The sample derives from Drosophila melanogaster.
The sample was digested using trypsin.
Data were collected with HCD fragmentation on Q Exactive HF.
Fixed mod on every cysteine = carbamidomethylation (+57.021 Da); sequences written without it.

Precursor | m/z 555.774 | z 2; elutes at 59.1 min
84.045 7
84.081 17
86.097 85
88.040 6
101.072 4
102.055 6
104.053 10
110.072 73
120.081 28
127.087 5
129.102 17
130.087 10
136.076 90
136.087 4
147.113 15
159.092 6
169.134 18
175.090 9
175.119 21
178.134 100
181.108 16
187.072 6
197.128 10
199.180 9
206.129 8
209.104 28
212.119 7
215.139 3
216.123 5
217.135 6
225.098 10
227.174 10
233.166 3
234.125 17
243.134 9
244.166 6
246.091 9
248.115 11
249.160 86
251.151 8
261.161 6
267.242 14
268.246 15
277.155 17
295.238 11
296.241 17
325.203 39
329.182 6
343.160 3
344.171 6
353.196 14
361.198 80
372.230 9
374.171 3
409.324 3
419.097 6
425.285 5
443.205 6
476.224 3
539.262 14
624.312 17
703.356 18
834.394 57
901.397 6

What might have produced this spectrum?
YIMNIDWR 0.99

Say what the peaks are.
175.119 y1, 361.198 y2, 476.224 y3, 703.356 y5, 834.394 y6, 277.155 b2, 344.171 y2-NH3, 249.160 a2, 246.091 int MN, 343.160 int NID, 86.097 imm. L/I, 88.040 imm. D, 104.053 imm. M, 136.076 imm. Y, 159.092 imm. W

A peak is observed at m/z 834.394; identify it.
Peak m/z 834.394 -> y6: the last 6 residues (MNIDWR), charge 1+.